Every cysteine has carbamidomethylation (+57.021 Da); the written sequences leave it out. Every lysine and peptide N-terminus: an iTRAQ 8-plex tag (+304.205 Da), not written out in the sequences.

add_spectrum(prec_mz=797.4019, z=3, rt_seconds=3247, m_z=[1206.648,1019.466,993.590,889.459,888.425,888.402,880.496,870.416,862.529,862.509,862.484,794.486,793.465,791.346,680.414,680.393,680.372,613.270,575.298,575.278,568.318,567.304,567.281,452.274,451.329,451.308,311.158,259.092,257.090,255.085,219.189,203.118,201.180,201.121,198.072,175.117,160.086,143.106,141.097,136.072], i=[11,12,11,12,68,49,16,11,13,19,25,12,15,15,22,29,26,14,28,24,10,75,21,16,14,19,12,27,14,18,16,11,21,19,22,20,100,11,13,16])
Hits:
#1 FDILSLSGSFMPTDNQGTR | 0.99
Error: -2.2 ppm; Share of listed intensity explained: 38%; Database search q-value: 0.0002
Annotated peaks: {"y1": 175.117, "y5": 575.298, "y7": 791.346, "y8": 888.425, "y9": 1019.466, "b1": 452.274, "b2": 567.304, "b3": 680.393, "b4": 793.465, "b5": 880.496, "b6": 993.590, "y8-H2O": 870.416, "b5-H2O": 862.509, "b9-H2O": 1206.648}

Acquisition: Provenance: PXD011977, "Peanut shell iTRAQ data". Organism of origin: Arachis hypogaea. Recorded for this sample: run type: fraction series; material: shell; extract: high-pH reversed-phase peptide fraction; itraq channels: mixed treatment conditions. For digestion, trypsin was used. Recorded on TripleTOF 5600.